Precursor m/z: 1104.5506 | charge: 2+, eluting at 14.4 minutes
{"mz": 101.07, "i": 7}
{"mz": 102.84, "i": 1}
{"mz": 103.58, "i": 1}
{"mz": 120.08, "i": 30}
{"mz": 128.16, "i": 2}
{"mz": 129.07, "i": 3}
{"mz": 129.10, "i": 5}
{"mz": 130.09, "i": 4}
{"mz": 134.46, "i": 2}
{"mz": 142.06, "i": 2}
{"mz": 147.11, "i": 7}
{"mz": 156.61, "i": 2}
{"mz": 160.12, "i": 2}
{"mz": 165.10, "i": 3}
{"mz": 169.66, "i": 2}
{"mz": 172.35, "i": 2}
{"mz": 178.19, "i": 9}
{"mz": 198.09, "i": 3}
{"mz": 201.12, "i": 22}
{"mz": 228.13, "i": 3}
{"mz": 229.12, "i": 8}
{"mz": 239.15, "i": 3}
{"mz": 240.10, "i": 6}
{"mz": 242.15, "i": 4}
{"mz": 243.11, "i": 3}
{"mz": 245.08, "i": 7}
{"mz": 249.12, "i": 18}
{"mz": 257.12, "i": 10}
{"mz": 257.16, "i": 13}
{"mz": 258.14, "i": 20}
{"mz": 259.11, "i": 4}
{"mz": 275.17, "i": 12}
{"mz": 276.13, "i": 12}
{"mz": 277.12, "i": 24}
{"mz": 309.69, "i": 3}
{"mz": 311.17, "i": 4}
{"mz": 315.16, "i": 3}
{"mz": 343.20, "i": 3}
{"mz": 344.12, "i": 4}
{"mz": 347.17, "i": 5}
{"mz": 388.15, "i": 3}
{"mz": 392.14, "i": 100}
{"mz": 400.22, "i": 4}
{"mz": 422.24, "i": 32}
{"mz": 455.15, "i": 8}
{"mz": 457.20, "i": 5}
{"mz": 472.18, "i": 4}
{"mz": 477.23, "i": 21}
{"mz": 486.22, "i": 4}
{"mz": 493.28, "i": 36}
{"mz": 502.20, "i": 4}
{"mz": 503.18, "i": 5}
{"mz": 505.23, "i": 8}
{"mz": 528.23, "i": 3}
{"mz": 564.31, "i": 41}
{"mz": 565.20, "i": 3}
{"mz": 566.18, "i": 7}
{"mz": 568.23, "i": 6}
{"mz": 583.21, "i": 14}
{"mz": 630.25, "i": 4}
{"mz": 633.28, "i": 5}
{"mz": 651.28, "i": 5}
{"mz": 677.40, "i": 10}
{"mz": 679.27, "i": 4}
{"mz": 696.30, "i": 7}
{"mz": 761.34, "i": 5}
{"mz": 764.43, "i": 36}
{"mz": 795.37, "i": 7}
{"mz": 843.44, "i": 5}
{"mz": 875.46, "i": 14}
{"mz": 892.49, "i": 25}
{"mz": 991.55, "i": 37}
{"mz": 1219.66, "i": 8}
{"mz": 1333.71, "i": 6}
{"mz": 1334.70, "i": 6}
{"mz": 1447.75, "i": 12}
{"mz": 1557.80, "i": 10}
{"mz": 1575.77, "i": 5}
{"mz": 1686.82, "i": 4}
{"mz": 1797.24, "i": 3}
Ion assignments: 147.11 -> y1 +K; 275.17 -> y2 +Q; 422.24 -> y3 +F; 493.28 -> y4 +A; 564.31 -> y5 +A; 677.40 -> y6 +L; 764.43 -> y7 +S; 892.49 -> y8 +Q; 991.55 -> y9 +V; 1219.66 -> y11 +DI; 1333.71 -> y12 +N; 1447.75 -> y13 +N; 277.12 -> b2 +FE; 392.14 -> b3 +D; 505.23 -> b4 +I; 633.28 -> b5 +Q; 761.34 -> b6 +Q; 129.10 -> y1-H2O; 130.09 -> y1-NH3; 257.16 -> y2-H2O; 258.14 -> y2-NH3; 875.46 -> y8-NH3; 1557.80 -> y14-H2O; 843.44 -> y15-H2O++; 259.11 -> b2-H2O; 249.12 -> a2; 477.23 -> a4; 201.12 -> internal SL; 228.13 -> internal VQ; 229.12 -> internal DI; 242.15 -> internal IQ; 243.11 -> internal QN; 245.08 -> internal ED; 257.12 -> internal QQ; 276.13 -> internal FQ; 315.16 -> internal VQS; 343.20 -> internal SLAA; 344.12 -> internal NND; 347.17 -> internal AFQ; 400.22 -> internal QSLA; 457.20 -> internal NNDI; 472.18 -> internal QNND; 486.22 -> internal EDIQ; 101.07 -> immonium Q; 120.08 -> immonium F
Best candidate: FEDIQQNNDIVQSLAAFQK - 99%
Chemical formula: C97H150N26O33
Explained intensity: 82%
Backbone bonds with an ion: 16 of 18
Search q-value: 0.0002
Precursor neutral mass: 2207.087 Da

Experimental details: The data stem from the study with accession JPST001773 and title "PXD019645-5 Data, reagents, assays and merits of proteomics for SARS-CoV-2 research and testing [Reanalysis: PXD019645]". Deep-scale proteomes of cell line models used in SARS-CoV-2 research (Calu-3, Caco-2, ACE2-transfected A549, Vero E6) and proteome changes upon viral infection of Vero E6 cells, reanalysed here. The digesting enzyme was trypsin. Acquisition instrument: Orbitrap Fusion Lumos.